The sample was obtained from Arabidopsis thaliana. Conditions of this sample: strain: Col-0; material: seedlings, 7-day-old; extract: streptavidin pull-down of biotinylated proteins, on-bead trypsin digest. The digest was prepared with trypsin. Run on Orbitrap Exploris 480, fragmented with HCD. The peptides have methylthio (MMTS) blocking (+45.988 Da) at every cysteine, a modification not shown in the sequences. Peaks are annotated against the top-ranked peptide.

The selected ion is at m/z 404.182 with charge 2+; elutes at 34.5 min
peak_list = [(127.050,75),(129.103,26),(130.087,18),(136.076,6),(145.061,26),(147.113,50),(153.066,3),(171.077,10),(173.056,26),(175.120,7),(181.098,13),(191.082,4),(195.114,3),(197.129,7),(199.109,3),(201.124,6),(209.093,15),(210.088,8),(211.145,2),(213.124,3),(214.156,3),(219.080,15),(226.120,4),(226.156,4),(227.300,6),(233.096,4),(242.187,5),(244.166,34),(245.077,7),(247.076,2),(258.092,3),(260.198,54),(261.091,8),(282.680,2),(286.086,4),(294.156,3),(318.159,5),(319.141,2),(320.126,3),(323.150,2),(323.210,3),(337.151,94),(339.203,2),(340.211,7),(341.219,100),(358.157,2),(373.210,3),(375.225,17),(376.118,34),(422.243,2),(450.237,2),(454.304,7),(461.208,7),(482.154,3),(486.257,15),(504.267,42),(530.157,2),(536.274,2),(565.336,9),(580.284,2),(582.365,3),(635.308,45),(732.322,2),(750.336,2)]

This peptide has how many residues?
Residues: 7.

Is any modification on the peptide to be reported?
None.

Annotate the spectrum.
* 260.198 = y2+
* 147.113 = y1+
* 635.308 = y5+
* 504.267 = y4+
* 376.118 = int DME
* 145.061 = a2+
* 129.103 = y1-H2O+
* 173.056 = b2+
* 130.087 = y1-NH3+
* 375.225 = y3+
* 486.257 = y4-H2O+
* 318.159 = y5++
* 242.187 = y2-H2O+
* 286.086 = b3-H2O+
* 750.336 = y6+
* 732.322 = y6-H2O+
* 530.157 = b5-H2O+

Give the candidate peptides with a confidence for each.
GDMEDIK
How sure: 99%
Next best: none found

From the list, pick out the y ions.
y1, y2, y3, y4, y5 and y6.

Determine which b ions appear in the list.
b2.

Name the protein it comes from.
2-oxoglutarate dehydrogenase, mitochondrial (At3g55410, F4IWV2), residues 975 to 981; it is shared, with other genes numbering 2.

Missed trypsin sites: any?
Zero.